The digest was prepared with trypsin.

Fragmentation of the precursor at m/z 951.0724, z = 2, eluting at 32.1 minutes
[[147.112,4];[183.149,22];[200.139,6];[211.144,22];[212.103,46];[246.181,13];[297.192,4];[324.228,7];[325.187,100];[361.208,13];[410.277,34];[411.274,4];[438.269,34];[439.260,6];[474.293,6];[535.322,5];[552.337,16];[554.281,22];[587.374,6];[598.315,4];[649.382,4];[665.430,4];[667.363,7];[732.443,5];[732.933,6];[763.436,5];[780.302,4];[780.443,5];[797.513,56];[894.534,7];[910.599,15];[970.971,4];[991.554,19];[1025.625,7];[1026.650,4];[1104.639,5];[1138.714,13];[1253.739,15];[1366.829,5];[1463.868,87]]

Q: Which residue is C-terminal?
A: That is lysine (K).

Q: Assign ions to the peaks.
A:
- 147.112: y1
- 183.149: a2
- 211.144: b2
- 212.103: int(PN)
- 246.181: y2
- 297.192: a3
- 324.228: int(LPI)
- 325.187: b3
- 361.208: y3
- 410.277: a4
- 438.269: b4
- 474.293: y4
- 535.322: b5
- 552.337: int(PILLD)
- 554.281: int(PIDLD)
- 587.374: y5
- 667.363: int(PIDLDI)
- 732.443: y13^2
- 763.436: b7
- 797.513: y7
- 894.534: y16^2
- 910.599: y8
- 991.554: b9
- 1025.625: y9
- 1104.639: b10
- 1138.714: y10
- 1253.739: y11
- 1366.829: y12
- 1463.868: y13

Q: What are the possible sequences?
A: IPNLPIDLDIPILLDVK, 0.99

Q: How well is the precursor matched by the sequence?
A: Against the calculated m/z of 951.0715, the error is +0.9 ppm.